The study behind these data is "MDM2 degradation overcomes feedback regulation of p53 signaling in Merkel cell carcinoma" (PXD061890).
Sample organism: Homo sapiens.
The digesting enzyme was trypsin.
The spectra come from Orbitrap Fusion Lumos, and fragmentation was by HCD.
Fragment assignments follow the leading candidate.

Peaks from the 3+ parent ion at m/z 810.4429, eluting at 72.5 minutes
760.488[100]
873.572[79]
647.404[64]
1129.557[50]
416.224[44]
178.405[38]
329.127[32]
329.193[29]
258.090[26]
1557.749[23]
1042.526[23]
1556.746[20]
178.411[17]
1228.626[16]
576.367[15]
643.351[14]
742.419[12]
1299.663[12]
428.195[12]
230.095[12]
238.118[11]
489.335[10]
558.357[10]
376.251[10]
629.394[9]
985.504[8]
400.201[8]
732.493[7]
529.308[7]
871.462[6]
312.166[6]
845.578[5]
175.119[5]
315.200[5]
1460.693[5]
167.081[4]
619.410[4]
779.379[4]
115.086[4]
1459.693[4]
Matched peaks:
175.119 → y1
329.193 → y3
416.224 → y4
529.308 → y5
643.351 → y6
742.419 → y7
871.462 → y8
985.504 → y9
1042.526 → y10
1129.557 → y11
1228.626 → y12
1299.663 → y13
1459.693 → y14
1556.746 → y15
376.251 → b1
489.335 → b2
576.367 → b3
647.404 → b4
760.488 → b5
873.572 → b6
312.166 → y3-NH3
558.357 → b3-H2O
629.394 → b4-H2O
619.410 → a4
732.493 → a5
845.578 → a6
230.095 → int(PC[+57.0215]-CO)
258.090 → int(PC[+57.0215])
329.127 → int(PC[+57.0215]A)
428.195 → int(PC[+57.0215]AV)
1460.693 → y14 iso1
1557.749 → y15 iso1
Match: [+304.2071]-ALSALLPC[+57.0215]AVSGNEVNISPGR
How sure: 99%
Molecular formula: C98[13C]7H178N28[15N]2O33S; Calculated monoisotopic mass: 2428.3069 Da; Error: -0.0 ppm; Explained intensity: 88%; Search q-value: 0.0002; Protein: E3 ubiquitin-protein ligase HERC2 (HERC2, O95714); Protein positions: 907-927; Residues the ladder does not order: P19-G20